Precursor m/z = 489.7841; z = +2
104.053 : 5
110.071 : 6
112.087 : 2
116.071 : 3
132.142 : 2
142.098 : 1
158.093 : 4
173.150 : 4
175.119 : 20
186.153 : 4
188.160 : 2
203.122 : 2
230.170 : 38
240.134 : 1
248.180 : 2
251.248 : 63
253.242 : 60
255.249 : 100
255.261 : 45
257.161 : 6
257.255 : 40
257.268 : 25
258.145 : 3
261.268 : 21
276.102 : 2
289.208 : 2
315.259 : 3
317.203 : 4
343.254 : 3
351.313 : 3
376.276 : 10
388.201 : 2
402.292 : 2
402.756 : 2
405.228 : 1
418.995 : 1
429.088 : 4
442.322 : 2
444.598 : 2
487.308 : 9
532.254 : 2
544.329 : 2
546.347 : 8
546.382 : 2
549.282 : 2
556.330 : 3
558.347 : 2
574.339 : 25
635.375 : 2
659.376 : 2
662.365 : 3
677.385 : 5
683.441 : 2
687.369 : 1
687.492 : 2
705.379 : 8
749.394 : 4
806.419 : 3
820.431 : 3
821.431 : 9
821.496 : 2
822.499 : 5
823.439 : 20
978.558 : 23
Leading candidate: (+229.16)-SLGSMVR (0.99)
Modifications: a TMT 6/10/11-plex tag on the N-terminus | Formula: C38[13C]4H76N11[15N]O12S | Monoisotopic mass: 977.5531 Da | Error: +0.6 ppm | Share of listed intensity explained: 27% | Bond coverage: 6 of 6 | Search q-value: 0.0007 | Specificity: one end was not made by the enzyme | Residues the ladder does not order: none
Assigned peaks: cleaved tag = 230.17, b4 = 574.34, prec = 978.56, y1 = 175.12, b3 = 487.31, b5 = 705.38, a4 = 546.35, y2-NH3 = 257.16, a5 = 677.39, Imm-M = 104.05, y1-NH3 = 158.09, b1 = 317.20, y6 = 662.37, b4-H2O = 556.33, a2 = 402.29, y5 = 549.28, y3-NH3 = 388.20, a1 = 289.21, y5-NH3 = 532.25, Imm-R-NH3 = 112.09, b5-H2O = 687.37, y3 = 405.23

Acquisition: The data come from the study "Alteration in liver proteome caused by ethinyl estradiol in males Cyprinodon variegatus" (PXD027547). Sample species: Cyprinodon variegatus. Sample details: run type: fraction series; material: liver; sex: male; TMT mix: 5 ethinyl estradiol 100 ng/L pools and 5 solvent control (DMSO) pools; time: 7 days exposure. The enzyme used for digestion was trypsin. The data come from LTQ Orbitrap Elite.